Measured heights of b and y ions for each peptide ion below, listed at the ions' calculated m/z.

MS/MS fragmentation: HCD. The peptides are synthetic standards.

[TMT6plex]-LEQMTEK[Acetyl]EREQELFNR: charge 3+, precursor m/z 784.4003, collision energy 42
175.119=100 y1
289.162=19 y2
343.254=55 b1
436.230=26 y3
472.297=71 b2
546.283=12 y8^2
549.314=49 y4
600.355=75 b3
610.805=3 y9^2
678.357=15 y5
695.857=13 y10^2
708.871=7 b9^2
731.396=33 b4
773.393=7 b10^2
806.416=24 y6
832.444=20 b5
837.422=12 b11^2
876.423=4 y13^2
901.943=27 b12^2
935.458=21 y7
940.452=6 y14^2
961.486=23 b6
1089.041=7 b15^2
1091.559=3 y8
1260.634=5 b8

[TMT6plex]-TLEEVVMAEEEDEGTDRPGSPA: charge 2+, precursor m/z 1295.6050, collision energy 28
331.218=26 b1
428.214=21 y5
444.302=23 b2
573.345=39 b3
584.315=100 y6
702.387=49 b4
801.456=73 b5
857.411=41 y9
900.524=84 b6
986.454=85 y10
1031.564=61 b7
1082.002=35 b17^2
1101.481=17 y11
1102.602=31 b8
1159.039=9 b19^2
1202.555=49 b20^2
1230.523=24 y12
1231.644=30 b9
1359.566=23 y13
1360.687=17 b10
1488.609=24 y14
1559.646=32 y15
1604.756=44 b12
1690.686=31 y16
1789.755=9 y17

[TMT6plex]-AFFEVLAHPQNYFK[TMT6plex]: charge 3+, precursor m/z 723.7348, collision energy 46
301.207=23 b1
376.276=28 y1
448.276=27 b2
523.344=24 y2
595.344=25 b3
686.407=11 y3
724.387=100 b4
800.450=12 y4
823.455=52 b5
928.509=3 y5
936.539=20 b6
1007.576=7 b7
1025.562=6 y6

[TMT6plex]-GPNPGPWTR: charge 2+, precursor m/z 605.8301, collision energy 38
175.119=59 y1
276.167=8 y2
287.192=45 b1
357.190=3 y6^2
384.244=2 b2
462.246=2 y3
462.738=2 y8^2
498.287=100 b3
559.299=8 y4
595.340=5 b4
616.320=7 y5
652.362=76 b5
713.373=36 y6
749.414=2 b6
827.416=4 y7
924.469=24 y8
935.494=10 b7

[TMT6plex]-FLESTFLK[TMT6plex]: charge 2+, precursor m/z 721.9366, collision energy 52
376.276=28 y1
377.239=100 b1
489.360=13 y2
490.323=34 b2
619.365=40 b3
636.428=7 y3
706.397=19 b4
737.476=2 y4
807.445=6 b5
824.508=3 y5

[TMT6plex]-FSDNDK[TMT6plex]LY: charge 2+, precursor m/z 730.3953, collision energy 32
377.239=39 b1
464.271=13 b2
579.298=86 b3
583.316=58 b6^2
639.858=62 b7^2
652.423=100 y3
693.341=10 b4
767.450=8 y4
808.367=100 b5
881.493=41 y5
996.520=10 y6
1083.552=30 y7

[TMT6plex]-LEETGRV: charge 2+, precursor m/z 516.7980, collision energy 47
118.086=14 y1
274.187=5 y2
331.209=11 y3
343.254=64 b1
432.257=34 y4
458.258=8 b6^2
472.297=100 b2
561.299=18 y5
601.339=77 b3
690.342=16 y6
702.387=25 b4

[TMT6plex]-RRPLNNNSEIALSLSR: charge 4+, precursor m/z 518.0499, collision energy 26
175.119=2 y1
231.637=2 y4^2
262.151=7 y2
288.179=5 y5^2
365.551=2 b7^3
375.235=13 y3
380.240=1 y7^2
394.562=5 b8^3
437.576=48 b9^3
462.267=62 y4
475.270=20 b10^3
498.949=25 b11^3
536.644=2 b12^3
547.823=3 b7^2
565.655=2 b13^3
575.351=41 y5
591.339=5 b8^2
646.388=36 y6
655.860=100 b9^2
712.402=50 b10^2
747.921=69 b11^2
759.472=8 y7
804.463=7 b12^2
847.979=2 b13^2
888.515=1 y8

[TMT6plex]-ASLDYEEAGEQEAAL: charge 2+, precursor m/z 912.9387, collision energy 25
132.102=5 y1
203.139=10 y2
274.176=5 y3
301.207=7 b1
388.239=3 b2
403.219=5 y4
501.323=8 b3
531.277=5 y5
616.350=32 b4
779.414=32 b5
908.456=60 b6
1037.499=80 b7
1108.536=100 b8
1165.557=35 b9
1294.600=85 b10
1422.659=15 b11
1551.701=10 b12

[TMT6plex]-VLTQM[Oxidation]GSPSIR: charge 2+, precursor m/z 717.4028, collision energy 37
175.119=63 y1
280.164=5 y5^2
288.203=8 y2
329.239=100 b1
375.235=2 y3
442.323=50 b2
472.288=30 y4
543.370=29 b3
559.320=7 y5
616.341=29 y6
671.429=28 b4
763.377=3 y7
818.464=5 b5
875.486=4 b6
891.435=3 y8
962.518=15 b7
992.483=8 y9
1105.567=13 y10
1146.603=4 b9

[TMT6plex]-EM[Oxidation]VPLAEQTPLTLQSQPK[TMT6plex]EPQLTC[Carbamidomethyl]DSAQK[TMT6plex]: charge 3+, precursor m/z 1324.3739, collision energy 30
376.276=29 y1
506.248=14 b2
605.317=57 b3
662.403=43 y4
886.491=14 b6
980.532=100 y13^2
1015.533=14 b7
1088.078=14 y15^2
1143.592=14 b8
1152.107=14 y16^2
1244.639=43 b9
1259.173=14 y18^2
1298.209=43 b19^2
1364.241=43 y20^2
1376.704=57 y10
1683.903=29 y26^2

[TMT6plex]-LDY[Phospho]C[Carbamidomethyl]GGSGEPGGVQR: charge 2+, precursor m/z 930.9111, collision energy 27
175.119=17 y1
303.178=6 y2
343.254=13 b1
458.281=36 b2
459.267=9 y4
613.342=100 y6
742.384=5 y7
799.406=7 y8
861.342=6 b4
918.363=4 b5
943.459=4 y10
975.384=7 b6
1000.481=5 y11
1062.417=5 b7
1119.438=5 b8
1160.511=5 y12
1248.481=67 b9
1403.541=17 y13
1518.568=9 y14
1558.645=4 b13
1686.703=7 b14

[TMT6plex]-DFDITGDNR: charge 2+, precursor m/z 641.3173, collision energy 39
175.119=15 y1
289.162=100 y2
345.197=20 b1
461.210=2 y4
492.266=5 b2
562.258=3 y5
607.292=42 b3
675.342=14 y6
720.377=8 b4
790.369=2 y7
821.424=4 b5
878.446=2 b6
937.437=6 y8
993.473=14 b7
1107.516=2 b8

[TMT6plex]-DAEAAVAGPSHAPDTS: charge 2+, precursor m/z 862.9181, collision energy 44
207.098=2 y2
345.197=18 b1
416.234=11 b2
419.177=5 y4
490.214=1 y5
545.277=38 b3
616.314=55 b4
687.351=100 b5
786.419=45 b6
857.457=24 b7
914.478=23 b8
1098.563=4 b10